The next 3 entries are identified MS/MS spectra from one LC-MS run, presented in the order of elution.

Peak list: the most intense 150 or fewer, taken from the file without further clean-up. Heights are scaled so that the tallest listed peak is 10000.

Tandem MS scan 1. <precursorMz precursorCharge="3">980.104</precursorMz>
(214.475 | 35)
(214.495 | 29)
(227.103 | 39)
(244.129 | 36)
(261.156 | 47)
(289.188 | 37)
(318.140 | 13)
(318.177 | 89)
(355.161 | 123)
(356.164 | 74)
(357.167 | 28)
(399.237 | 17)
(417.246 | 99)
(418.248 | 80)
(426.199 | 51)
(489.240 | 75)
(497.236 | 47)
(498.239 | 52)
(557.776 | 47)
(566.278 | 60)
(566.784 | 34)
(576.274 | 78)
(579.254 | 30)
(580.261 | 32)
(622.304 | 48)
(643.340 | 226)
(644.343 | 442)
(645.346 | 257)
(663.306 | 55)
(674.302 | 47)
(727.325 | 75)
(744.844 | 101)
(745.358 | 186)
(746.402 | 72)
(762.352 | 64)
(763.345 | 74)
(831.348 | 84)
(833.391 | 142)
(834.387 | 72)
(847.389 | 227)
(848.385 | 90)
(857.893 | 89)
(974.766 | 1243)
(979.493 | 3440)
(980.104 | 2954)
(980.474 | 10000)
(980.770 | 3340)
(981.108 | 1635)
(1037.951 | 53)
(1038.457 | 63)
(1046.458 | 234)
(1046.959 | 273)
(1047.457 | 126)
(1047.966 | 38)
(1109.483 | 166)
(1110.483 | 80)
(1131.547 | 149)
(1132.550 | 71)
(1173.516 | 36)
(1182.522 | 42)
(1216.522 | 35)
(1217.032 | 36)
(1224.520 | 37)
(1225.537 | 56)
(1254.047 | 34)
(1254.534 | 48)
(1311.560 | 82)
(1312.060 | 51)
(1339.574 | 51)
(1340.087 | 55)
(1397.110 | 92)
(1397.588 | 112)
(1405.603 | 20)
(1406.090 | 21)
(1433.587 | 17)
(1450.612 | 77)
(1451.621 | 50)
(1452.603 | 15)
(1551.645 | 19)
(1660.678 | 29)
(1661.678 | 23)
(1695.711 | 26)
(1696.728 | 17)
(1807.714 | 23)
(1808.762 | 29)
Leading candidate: QRTSGSGFHREGSTPEDDFPSSSGNGNK, probability 99%
Interpreted peaks:
980.104: parent+++
1046.959: b19++ 13C
1046.458: b19++
847.389: y9
1109.483: y11
1047.457: b19++ 13C2
744.844: b14++
1397.110: y27-NH3++
848.385: y9 13C
857.893: b16++
318.177: y3
1110.483: y11 13C
576.274: y6
1450.612: y14
489.240: y5
1038.457: b19-NH3++ 13C
1225.537: b23++
663.306: y7
1340.087: b26++ 13C
1037.951: b19-NH3++
1339.574: b26++
1451.621: y14 13C
622.304: b11++
261.156: y2
557.776: b10++
1047.966: b19++ 13C3
1224.520: y12
1217.032: b23-H2O++ 13C
244.129: y2-NH3
1173.516: b22-NH3++
1216.522: b23-H2O++
1254.047: b24++
1695.711: y17
1807.714: y18-NH3
1405.603: y27++
1551.645: y15
1696.728: y17 13C
1433.587: y14-NH3

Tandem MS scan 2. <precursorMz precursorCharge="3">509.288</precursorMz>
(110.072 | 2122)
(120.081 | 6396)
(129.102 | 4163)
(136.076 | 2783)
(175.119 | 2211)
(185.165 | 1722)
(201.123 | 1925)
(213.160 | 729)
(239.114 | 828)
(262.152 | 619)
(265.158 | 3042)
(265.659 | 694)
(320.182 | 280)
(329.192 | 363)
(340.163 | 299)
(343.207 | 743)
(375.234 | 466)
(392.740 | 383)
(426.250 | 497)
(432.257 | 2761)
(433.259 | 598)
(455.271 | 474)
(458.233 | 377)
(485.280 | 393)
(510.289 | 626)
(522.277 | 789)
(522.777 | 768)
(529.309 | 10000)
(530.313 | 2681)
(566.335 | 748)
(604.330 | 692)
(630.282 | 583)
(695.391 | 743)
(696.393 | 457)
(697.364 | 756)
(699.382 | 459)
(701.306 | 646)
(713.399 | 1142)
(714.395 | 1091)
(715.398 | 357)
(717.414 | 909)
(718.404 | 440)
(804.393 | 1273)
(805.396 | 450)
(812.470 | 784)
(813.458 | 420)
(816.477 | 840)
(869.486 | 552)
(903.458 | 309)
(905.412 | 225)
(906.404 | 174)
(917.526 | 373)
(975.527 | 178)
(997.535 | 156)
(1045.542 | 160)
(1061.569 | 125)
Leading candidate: LLTHTFVGQPGLSR, probability 99%
Interpreted peaks:
529.309: y5
120.081: imm F
265.158: y5++
432.257: y4
530.313: y5 13C
175.119: y1
110.072: imm H
201.123: internal-LS
713.399: b6
239.114: internal-TH
522.277: y10-H2O++
812.470: b7
522.777: y10-H2O++ 13C
697.364: y7-NH3
566.335: b5
695.391: b6-H2O
265.659: y5++ 13C
262.152: y2
433.259: y4 13C
869.486: b8
426.250: b8-H2O++
375.234: y3
696.393: b6-H2O 13C
813.458: y8
329.192: y6++
340.163: internal-THT
320.182: y6-H2O++
997.535: b9
1061.569: y10

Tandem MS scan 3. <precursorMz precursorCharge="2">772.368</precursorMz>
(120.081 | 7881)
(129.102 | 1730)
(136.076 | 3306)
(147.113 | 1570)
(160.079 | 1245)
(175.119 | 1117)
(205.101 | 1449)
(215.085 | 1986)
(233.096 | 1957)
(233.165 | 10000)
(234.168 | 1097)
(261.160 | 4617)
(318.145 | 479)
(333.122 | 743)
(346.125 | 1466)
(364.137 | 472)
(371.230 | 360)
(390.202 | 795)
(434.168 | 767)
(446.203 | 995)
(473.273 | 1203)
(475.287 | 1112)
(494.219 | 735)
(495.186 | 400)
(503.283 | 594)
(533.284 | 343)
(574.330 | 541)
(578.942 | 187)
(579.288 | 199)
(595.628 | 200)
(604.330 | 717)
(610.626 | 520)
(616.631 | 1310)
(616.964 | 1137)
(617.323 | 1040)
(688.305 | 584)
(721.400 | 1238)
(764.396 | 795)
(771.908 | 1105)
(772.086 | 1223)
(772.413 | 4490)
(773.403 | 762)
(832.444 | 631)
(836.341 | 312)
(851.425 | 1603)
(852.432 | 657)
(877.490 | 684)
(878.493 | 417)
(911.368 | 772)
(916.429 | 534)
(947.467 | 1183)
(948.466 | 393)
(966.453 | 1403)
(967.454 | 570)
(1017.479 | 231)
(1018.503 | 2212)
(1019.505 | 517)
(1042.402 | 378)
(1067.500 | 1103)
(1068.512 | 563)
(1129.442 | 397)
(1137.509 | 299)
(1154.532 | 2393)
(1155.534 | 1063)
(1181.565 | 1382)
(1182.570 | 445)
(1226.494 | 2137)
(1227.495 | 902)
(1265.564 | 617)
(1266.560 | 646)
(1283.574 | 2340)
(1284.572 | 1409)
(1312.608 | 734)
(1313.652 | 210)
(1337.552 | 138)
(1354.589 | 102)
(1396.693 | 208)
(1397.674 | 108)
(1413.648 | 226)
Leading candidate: FLESTDSFNNELK, probability 99%
Interpreted peaks:
233.165: a2
120.081: imm F
261.160: b2
1154.532: y10
1283.574: y11
129.102: y1-H2O
851.425: y7
147.113: y1
1284.572: y11 13C
966.453: y8
1067.500: y9
234.168: a2 13C
1155.534: y10 13C
617.323: y5
764.396: y6
390.202: b3
852.432: y7 13C
1266.560: y11-H2O 13C
1265.564: y11-H2O
503.283: y4
967.454: y8 13C
1068.512: y9 13C
371.230: y3-H2O
1137.509: y10-NH3
Another precursor seems to contribute: MTMYADEVESQLK, 2+, precursor 772.85. Ions: b2 233.096, b3 364.137, y4 475.287, y5 604.330, y7 832.444, y8 947.467, y9 1018.503, y10 1181.565, y11 1312.608, y12 1413.648

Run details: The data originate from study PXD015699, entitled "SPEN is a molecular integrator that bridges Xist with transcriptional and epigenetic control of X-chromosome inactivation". Species: Mus musculus. Conditions of this sample: material: nuclear extract; extract: GFP-trap immunoprecipitate. The proteins underwent trypsin digestion. Acquisition: HCD on Q Exactive HF-X.